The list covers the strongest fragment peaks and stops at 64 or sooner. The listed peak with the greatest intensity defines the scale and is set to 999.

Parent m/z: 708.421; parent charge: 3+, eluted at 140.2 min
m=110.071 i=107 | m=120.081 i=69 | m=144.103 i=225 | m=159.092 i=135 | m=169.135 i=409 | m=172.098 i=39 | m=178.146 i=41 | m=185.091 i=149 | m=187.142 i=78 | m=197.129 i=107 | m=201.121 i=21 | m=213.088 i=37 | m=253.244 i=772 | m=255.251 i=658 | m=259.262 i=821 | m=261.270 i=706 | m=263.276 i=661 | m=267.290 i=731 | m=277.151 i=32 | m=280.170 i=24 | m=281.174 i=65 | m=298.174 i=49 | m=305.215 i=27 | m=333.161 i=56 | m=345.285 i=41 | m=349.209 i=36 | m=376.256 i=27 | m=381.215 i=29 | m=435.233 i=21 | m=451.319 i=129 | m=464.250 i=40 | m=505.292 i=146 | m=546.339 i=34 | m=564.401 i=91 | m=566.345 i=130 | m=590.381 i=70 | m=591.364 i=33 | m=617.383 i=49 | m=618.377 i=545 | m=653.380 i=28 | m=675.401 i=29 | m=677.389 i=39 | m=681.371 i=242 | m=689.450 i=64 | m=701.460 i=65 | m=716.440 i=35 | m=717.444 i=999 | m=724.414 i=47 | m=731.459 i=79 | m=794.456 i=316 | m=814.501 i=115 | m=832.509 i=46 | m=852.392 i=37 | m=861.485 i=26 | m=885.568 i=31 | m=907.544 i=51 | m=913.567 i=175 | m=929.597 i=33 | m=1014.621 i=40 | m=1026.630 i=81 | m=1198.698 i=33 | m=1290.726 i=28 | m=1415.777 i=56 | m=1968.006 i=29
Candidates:
  [TMTpro]-AEIVPVTTTILDDK[TMTpro] 0.99
Elemental formula: C83[13C]14H165N17[15N]4O30; Intensity explained: 31%; Neutral mass: 2122.241 Da; Order not fixed by the main ion series: none
Fragment assignments:
m=110.071 i=107 [none] | m=120.081 i=69 [none] | m=144.103 i=225 [none] | m=159.092 i=135 [none] | m=169.135 i=409 [none] | m=172.098 i=39 [none] | m=178.146 i=41 [none] | m=185.091 i=149 [none] | m=187.142 i=78 [none] | m=197.129 i=107 [none] | m=201.121 i=21 [none] | m=213.088 i=37 [none] | m=253.244 i=772 [none] | m=255.251 i=658 [none] | m=259.262 i=821 [none] | m=261.270 i=706 [none] | m=263.276 i=661 [none] | m=267.290 i=731 [none] | m=277.151 i=32 [none] | m=280.170 i=24 [none] | m=281.174 i=65 [none] | m=298.174 i=49 [int(PVT)] | m=305.215 i=27 [tag ion] | m=333.161 i=56 [none] | m=345.285 i=41 [none] | m=349.209 i=36 [none] | m=376.256 i=27 [b1+] | m=381.215 i=29 [none] | m=435.233 i=21 [none] | m=451.319 i=129 [y1+] | m=464.250 i=40 [none] | m=505.292 i=146 [b2+] | m=546.339 i=34 [none] | m=564.401 i=91 [none] | m=566.345 i=130 [y2+] | m=590.381 i=70 [a3+] | m=591.364 i=33 [none] | m=617.383 i=49 [none] | m=618.377 i=545 [b3+] | m=653.380 i=28 [none] | m=675.401 i=29 [none] | m=677.389 i=39 [none] | m=681.371 i=242 [y3+] | m=689.450 i=64 [a4+] | m=701.460 i=65 [none] | m=716.440 i=35 [none] | m=717.444 i=999 [b4+] | m=724.414 i=47 [none] | m=731.459 i=79 [none] | m=794.456 i=316 [y4+] | m=814.501 i=115 [b5+] | m=832.509 i=46 [none] | m=852.392 i=37 [none] | m=861.485 i=26 [none] | m=885.568 i=31 [a6+] | m=907.544 i=51 [y5+] | m=913.567 i=175 [b6+] | m=929.597 i=33 [none] | m=1014.621 i=40 [b7+] | m=1026.630 i=81 [none] | m=1198.698 i=33 [b9-H2O+] | m=1290.726 i=28 [none] | m=1415.777 i=56 [none] | m=1968.006 i=29 [none]
Probably co-isolated: [TMTpro]-IAELTSQLQLADSK[TMTpro] (3+), giving y3+ 653.380, y4+ 724.414, b4+ 731.459, b5+ 832.509

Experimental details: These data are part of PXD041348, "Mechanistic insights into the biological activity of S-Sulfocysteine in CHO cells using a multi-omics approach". Sample source (organism): Cricetulus griseus. Experimental condition: run type: fraction series; strain: CHO-K1 GS; material: cells; extract: tryptic peptides, high pH reversed-phase fraction; fraction: fraction 3. The peptides result from digestion with trypsin. Data were collected on timsTOF Pro.